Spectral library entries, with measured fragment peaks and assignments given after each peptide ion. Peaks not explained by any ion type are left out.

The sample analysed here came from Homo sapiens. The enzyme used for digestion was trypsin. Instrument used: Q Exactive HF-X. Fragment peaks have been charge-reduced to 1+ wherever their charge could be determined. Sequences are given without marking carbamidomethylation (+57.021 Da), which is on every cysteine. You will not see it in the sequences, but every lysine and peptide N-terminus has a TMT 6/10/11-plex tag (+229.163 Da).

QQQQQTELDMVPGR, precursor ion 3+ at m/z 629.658
101.071 = 9 "imm(Q)"
175.120 = 27 "y1+"
230.171 = 100 "cleaved tag"
312.168 = 13 "y3-NH3+"
329.194 = 23 "y3+"
330.235 = 21 "a1+"
358.230 = 53 "b1+"
486.289 = 13 "b2+"
559.303 = 17 "y5+"
614.348 = 21 "b3+"
674.331 = 11 "y6+"
742.407 = 10 "b4+"
How sure: 99%

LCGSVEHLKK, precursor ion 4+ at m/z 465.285
102.055 = 17 "imm(E)"
110.072 = 95 "imm(H)"
133.043 = 8 "imm(C(cam))"
230.171 = 89 "cleaved tag"
249.099 = 8 "EH-H2O internal"
267.110 = 7 "EH internal"
315.260 = 12 "a1+"
328.564 = 11 "y4+++"
343.255 = 30 "b1+"
376.277 = 47 "y1+"
492.343 = 28 "y4++"
503.286 = 23 "b2+"
560.307 = 31 "b3+"
619.345 = 29 "a4+"
629.330 = 22 "b4-H2O+"
647.340 = 73 "b4+"
718.413 = 13 "a5+"
733.536 = 60 "y2+"
746.409 = 18 "b5+"
846.620 = 100 "y3+"
875.452 = 23 "b6+"
1094.712 = 24 "y5-H2O+"
1112.722 = 38 "y5+"
1211.789 = 7 "y6+"
How sure: 99%

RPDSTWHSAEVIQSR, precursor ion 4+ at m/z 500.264
110.072 = 61 "imm(H)"
158.093 = 8 "y1-NH3+"
159.077 = 5 "SA internal"
159.092 = 10 "imm(W)"
175.119 = 19 "y1+"
230.171 = 22 "cleaved tag"
262.152 = 6 "y2+"
503.295 = 18 "y4+"
598.353 = 29 "b3+"
602.363 = 14 "y5+"
731.407 = 12 "y6+"
758.438 = 6 "a5+"
786.432 = 7 "b5+"
802.444 = 8 "y7+"
889.477 = 7 "y8+"
944.518 = 22 "a6+"
972.512 = 10 "b6+"
1081.577 = 100 "a7+"
1109.571 = 18 "b7+"
1168.614 = 19 "a8+"
1178.593 = 27 "b8-H2O+"
1196.603 = 15 "b8+"
1249.630 = 8 "b9-H2O+"
1396.684 = 7 "b10+"
How sure: 99%